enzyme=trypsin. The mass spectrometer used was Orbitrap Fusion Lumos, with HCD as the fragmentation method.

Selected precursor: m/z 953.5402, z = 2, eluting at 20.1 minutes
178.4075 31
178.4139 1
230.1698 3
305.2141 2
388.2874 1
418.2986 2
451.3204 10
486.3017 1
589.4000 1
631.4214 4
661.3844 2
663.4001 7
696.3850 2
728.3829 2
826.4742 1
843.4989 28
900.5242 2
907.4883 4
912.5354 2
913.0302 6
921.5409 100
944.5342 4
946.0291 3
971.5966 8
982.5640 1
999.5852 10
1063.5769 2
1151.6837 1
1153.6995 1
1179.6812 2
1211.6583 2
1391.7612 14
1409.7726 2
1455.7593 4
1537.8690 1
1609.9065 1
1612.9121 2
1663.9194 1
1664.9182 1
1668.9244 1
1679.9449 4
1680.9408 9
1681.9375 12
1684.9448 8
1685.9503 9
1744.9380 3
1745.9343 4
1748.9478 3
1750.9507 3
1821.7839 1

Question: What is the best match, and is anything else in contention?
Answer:
1. (+304.21)-LGRPDGVPM(+15.99)PDK(+304.21) (98%)

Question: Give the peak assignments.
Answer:
y1	451.3204
y3	663.4001
y5	907.4883
y7	1063.5769
b1	418.2986
b3	631.4214
b5	843.4989
b6	900.5242
b7	999.5852
b11	1455.7593
b11^2	728.3829
y9-CH4SO	1211.6583
b5-NH3	826.4742
b7-NH3	982.5640
b9-CH4SO	1179.6812
b11-CH4SO	1391.7612
a7	971.5966
prec-CH4SO^2	921.5409
prec-H2O^2	944.5342
cleaved tag	305.2141

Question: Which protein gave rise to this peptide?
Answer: Phosphoglycerate kinase 1 (PGK1, P00558), residues 64 to 75; the same sequence is also encoded elsewhere (other genes: 1).